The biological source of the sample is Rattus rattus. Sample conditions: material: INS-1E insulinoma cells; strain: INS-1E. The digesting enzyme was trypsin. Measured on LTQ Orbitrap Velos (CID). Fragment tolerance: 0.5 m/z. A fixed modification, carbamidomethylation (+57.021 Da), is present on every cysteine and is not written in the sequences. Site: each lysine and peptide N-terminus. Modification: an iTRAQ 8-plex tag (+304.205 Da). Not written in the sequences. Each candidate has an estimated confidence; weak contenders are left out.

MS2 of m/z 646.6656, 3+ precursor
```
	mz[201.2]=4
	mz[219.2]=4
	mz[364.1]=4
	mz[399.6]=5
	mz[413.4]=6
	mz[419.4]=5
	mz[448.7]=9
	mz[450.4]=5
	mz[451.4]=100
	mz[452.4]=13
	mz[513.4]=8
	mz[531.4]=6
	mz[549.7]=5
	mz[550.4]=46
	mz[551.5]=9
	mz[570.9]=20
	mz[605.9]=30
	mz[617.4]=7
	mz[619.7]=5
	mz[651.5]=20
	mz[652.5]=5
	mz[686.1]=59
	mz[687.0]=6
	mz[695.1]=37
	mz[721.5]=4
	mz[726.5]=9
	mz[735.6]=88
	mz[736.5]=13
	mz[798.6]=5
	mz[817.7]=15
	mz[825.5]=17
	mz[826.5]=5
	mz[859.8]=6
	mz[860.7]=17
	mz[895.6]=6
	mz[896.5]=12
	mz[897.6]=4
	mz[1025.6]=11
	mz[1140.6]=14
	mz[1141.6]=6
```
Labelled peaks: b1+ (419.4); y1+ (451.4); y1+ isotope (452.4); y2+ (550.4); y2+ isotope (551.5); b7++ (570.9); y3+ (651.5); y3+ isotope (652.5); b9-H2O++ (686.1); b9++ (695.1); b3+ (726.5); b10-H2O++ (735.6); y4+ (798.6); b4+ (825.5); b4+ isotope (826.5); y5-H2O+ (895.6); b5+ (896.5); b5+ isotope (897.6); b6+ (1025.6); b7+ (1140.6); b7+ isotope (1141.6)
ID: NCM[+15.9949]VAEDFTVK - 0.99
PTMs: oxidation on M3
Molecular formula: C69[13C]14H136N20[15N]2O26S2
Explained intensity: 75%
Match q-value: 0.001
From protein: Insulin-like growth factor 1 receptor (Igf1r, P24062)
Protein positions: 1141-1151
Order not shown by the fragments: C2-M3